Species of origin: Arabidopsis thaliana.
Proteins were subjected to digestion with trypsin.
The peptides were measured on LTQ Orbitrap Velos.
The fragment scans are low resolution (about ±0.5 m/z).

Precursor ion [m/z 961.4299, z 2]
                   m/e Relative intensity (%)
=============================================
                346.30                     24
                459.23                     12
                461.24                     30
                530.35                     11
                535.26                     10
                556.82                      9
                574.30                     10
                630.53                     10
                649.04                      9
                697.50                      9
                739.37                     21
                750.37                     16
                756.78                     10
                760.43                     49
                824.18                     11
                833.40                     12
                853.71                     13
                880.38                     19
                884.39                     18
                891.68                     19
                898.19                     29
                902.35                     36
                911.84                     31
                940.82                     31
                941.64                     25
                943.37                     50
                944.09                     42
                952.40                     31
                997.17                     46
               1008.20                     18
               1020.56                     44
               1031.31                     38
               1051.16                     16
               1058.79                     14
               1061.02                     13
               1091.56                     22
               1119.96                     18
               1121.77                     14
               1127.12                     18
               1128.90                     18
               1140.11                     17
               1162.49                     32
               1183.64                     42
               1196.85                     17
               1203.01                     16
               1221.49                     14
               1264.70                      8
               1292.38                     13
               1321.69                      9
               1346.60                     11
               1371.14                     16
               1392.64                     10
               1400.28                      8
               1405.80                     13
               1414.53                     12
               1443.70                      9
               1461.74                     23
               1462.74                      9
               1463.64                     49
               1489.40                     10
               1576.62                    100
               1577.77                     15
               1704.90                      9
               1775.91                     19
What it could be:
* [+27.9949]-TAFIDYYEMDDALQAK (90%)
Mods: formylation on the N-terminus
Formula: C86H124N18O30S
Monoisotopic mass: 1920.8451 Da
Precursor mass error: +0.1 ppm
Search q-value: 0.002
Observed mass: 1920.845 Da
Ions assigned:
mz,ion
346.30,y3+
459.23,y4+
461.24,b4+
530.35,y5+
739.37,b6+
760.43,y7+
884.39,b7-H2O+
891.68,y8+
902.35,b7+
952.40,p-H2O++
1020.56,y9+
1031.31,b8+
1162.49,b9+
1183.64,y10+
1346.60,y11+
1392.64,b11+
1443.70,y12-H2O+
1461.74,y12+
1462.74,y12+ M+1
1463.64,b12+
1576.62,b13+
1577.77,b13+ M+1
1704.90,b14+
1775.91,b15+ or y15-NH3+